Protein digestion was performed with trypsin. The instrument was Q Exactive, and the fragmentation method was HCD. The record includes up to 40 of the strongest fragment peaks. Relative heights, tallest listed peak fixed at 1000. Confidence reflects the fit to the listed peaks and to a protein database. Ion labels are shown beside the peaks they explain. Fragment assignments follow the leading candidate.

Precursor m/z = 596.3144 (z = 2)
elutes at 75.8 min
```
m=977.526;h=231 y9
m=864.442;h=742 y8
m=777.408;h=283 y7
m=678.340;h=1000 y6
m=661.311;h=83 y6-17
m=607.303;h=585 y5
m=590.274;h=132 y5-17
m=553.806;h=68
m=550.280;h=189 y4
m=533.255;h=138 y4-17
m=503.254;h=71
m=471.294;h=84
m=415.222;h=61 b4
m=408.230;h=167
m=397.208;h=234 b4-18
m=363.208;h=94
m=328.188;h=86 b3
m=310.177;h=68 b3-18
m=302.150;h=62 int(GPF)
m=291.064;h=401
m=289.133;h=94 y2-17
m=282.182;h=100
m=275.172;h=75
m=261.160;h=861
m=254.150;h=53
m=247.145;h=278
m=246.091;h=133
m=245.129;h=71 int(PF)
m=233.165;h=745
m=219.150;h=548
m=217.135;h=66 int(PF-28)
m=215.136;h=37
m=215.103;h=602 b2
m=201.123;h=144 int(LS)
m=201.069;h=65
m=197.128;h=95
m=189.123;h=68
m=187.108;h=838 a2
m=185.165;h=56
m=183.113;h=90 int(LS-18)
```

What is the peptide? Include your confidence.
DVLSVAGPFMR
How sure: 99%

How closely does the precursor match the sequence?
With a calculated m/z of 596.3132, the error comes to +2.1 ppm.

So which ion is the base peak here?
The ion observed at m/z 678.340 is y6. It represents the last 6 residues (AGPFMR), charge 1+.

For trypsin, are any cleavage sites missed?
The peptide contains none.

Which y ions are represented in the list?
y4, y5, y6, y7, y8 and y9.